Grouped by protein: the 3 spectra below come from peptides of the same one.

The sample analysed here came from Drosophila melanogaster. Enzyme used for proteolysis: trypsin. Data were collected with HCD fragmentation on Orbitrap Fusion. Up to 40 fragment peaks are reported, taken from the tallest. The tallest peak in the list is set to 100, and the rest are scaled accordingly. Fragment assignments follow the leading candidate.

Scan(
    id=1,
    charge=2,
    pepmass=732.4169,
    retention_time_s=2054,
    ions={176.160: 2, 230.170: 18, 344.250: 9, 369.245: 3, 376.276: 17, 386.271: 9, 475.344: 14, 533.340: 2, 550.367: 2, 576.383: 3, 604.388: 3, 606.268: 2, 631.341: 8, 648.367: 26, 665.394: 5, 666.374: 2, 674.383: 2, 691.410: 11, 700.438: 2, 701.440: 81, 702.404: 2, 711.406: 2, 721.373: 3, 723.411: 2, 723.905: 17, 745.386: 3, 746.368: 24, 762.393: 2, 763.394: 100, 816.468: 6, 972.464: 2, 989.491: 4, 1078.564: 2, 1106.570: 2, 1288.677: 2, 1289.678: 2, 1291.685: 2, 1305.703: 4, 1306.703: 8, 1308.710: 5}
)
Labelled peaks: 376.276 [y1 +K(+229.16)], 475.344 [y2 +V], 604.388 [y3 +E], 701.440 [y4 +P], 816.468 [y5 +D], 1078.564 [y7 +FD], 386.271 [b1 +(+229.16)-R], 533.340 [b2 +F], 648.367 [b3 +D], 763.394 [b4 +D], 989.491 [b6 +PE], 631.341 [b3-NH3], 745.386 [b4-H2O], 746.368 [b4-NH3], 972.464 [b6-NH3], 723.411 [precursor-H2O^2], 723.905 [precursor-NH3^2], 230.170 [cleaved tag]
Likeliest peptide: (+229.16)-RFDDPEVK(+229.16) (high)

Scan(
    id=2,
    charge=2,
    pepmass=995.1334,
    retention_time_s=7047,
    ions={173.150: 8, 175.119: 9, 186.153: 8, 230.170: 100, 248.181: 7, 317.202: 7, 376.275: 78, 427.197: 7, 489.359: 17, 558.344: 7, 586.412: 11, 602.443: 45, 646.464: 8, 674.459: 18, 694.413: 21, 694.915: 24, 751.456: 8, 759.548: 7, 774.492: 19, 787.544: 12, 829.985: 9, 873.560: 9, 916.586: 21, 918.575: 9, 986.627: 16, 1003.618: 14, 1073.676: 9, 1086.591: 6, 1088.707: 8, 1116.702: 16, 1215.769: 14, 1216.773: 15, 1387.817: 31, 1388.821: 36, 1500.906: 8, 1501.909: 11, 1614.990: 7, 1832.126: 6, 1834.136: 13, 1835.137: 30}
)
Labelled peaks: 376.275 [y1 +K(+229.16)], 489.359 [y2 +I], 602.443 [y3 +L], 774.492 [y5 +GD], 873.560 [y6 +V], 1073.676 [y8 +SL], 317.202 [b1 +(+229.16)-S], 674.459 [b2 +K(+229.16)], 787.544 [b3 +L], 916.586 [b4 +E], 1003.618 [b5 +S], 1116.702 [b6 +L], 1215.769 [b7 +V], 1387.817 [b9 +GD], 694.413 [b9^2], 1500.906 [b10 +L], 646.464 [a2], 759.548 [a3], 1088.707 [a6], 230.170 [cleaved tag], 694.915 [b9^2 isotope], 1216.773 [b7 isotope], 1388.821 [b9 isotope], 1501.909 [b10 isotope]
Likeliest peptide: (+229.16)-SK(+229.16)LESLVGDLIK(+229.16) (high)

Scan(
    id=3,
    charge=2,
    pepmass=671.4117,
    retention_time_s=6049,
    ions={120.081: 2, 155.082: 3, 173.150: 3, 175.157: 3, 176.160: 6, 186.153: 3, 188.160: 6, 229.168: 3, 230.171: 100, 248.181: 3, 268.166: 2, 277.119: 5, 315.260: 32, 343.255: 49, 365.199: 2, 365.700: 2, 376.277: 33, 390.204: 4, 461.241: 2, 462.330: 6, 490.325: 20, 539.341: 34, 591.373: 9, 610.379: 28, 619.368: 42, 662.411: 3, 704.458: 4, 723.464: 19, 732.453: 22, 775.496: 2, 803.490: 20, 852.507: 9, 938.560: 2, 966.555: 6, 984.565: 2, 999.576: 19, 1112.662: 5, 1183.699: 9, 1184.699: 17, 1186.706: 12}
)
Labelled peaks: 376.277 [y1 +K(+229.16)], 539.341 [y2 +Y], 610.379 [y3 +A], 723.464 [y4 +L], 852.507 [y5 +E], 999.576 [y6 +F], 343.255 [b1 +(+229.16)-L], 490.325 [b2 +F], 619.368 [b3 +E], 732.453 [b4 +L], 803.490 [b5 +A], 966.555 [b6 +Y], 315.260 [a1], 462.330 [a2], 591.373 [a3], 704.458 [a4], 775.496 [a5], 938.560 [a6], 662.411 [precursor-H2O^2], 277.119 [internal-FE], 390.204 [internal-FEL], 461.241 [internal-FELA], 120.081 [Imm-F], 230.171 [cleaved tag]
Likeliest peptide: (+229.16)-LFELAYK(+229.16) (high)

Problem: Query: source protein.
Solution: Heat shock 70 kDa protein cognate 5 (Hsc70-5, P29845).

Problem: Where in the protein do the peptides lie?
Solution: RFDDPEVK (126-133), SKLESLVGDLIK (349-360), LFELAYK (647-653).

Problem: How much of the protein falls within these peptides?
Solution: In residues: 27 of 686, or 4%.